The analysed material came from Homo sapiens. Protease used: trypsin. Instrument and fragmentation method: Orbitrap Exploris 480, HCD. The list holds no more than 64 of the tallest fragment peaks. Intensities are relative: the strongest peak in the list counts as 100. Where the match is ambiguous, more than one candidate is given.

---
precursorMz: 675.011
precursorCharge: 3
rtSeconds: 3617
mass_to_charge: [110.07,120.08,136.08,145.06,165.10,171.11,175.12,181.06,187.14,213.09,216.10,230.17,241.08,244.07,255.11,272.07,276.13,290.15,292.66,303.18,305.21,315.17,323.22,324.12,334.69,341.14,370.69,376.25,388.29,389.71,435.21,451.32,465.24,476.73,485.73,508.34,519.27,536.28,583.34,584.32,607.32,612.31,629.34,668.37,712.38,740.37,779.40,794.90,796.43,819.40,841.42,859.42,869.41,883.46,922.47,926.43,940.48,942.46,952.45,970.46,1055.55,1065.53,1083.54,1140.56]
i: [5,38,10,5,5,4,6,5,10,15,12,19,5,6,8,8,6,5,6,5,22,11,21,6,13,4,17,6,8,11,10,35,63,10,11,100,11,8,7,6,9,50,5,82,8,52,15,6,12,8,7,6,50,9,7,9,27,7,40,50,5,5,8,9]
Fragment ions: 451.32 (y1 +K(tmtpro)), 508.34 (y2 +G), 668.37 (y3 +C(cam)), 334.69 (y3^2+), 796.43 (y4 +Q), 883.46 (y5 +S), 940.48 (y6 +G), 465.24 (b1 +(tmtpro)-C(cam)), 612.31 (b2 +F), 740.37 (b3 +Q), 869.41 (b4 +E), 970.46 (b5 +T), 1083.54 (b6 +I), 1140.56 (b7 +G), 779.40 (y4-17), 922.47 (y6-18), 952.45 (b5-18), 1065.53 (b6-18), 584.32 (a2), 712.38 (a3), 841.42 (a4), 942.46 (a5), 1055.55 (a6), 145.06 (GS internal), 171.11 (IG internal), 216.10 (SQ internal), 276.13 (FQ internal), 120.08 (immonium F), 305.21 (tag ion)
Sequences that fit:
1. (tmtpro)-C(cam)FQETIGSQC(cam)GK(tmtpro) 99%
Modifications: a TMTpro tag on the N-terminus, carbamidomethylation on C1, carbamidomethylation on C10 and a TMTpro tag on K12 | Theoretical neutral mass: 2022.0160 Da | Matched intensity: 71% | Source protein: Latent-transforming growth factor beta-binding protein 1 (LTBP1, Q14766) | Observed mass: 2022.011 Da